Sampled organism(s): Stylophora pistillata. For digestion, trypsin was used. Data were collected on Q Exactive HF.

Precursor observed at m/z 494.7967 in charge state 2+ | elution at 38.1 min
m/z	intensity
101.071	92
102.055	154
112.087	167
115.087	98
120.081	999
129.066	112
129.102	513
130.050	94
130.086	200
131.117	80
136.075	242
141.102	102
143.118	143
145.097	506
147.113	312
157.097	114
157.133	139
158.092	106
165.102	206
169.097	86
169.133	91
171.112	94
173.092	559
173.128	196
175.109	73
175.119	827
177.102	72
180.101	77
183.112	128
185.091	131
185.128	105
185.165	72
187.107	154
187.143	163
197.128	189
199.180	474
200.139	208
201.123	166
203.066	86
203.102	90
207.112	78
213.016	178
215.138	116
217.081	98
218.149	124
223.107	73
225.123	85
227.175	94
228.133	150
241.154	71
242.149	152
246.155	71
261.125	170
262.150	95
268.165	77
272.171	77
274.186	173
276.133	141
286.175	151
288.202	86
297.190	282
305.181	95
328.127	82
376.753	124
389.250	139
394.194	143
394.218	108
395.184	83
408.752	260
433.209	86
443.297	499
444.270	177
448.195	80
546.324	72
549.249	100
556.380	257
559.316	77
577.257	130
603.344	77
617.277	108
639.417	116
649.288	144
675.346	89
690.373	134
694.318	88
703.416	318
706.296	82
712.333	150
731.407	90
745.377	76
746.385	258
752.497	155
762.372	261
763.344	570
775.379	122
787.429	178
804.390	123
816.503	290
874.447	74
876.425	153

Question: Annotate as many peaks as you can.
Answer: {"y1 +K": 147.11, "y4 +PAK": 443.30, "y5 +I": 556.38, "y6 +M(ox)": 703.42, "y7 +L": 816.50, "y7++": 408.75, "y8++ +A": 444.27, "b2 +TA": 173.09, "b3 +L": 286.18, "b4 +M(ox)": 433.21, "y1-H2O": 129.10, "y1-NH3": 130.09, "y6-CH4SO": 639.42, "y7-CH4SO": 752.50, "y7-CH4SO++": 376.75, "b3-H2O": 268.17, "a2": 145.10, "int(PAK)": 297.19}

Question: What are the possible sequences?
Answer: TALM(ox)IPAKK
Probability: 0.95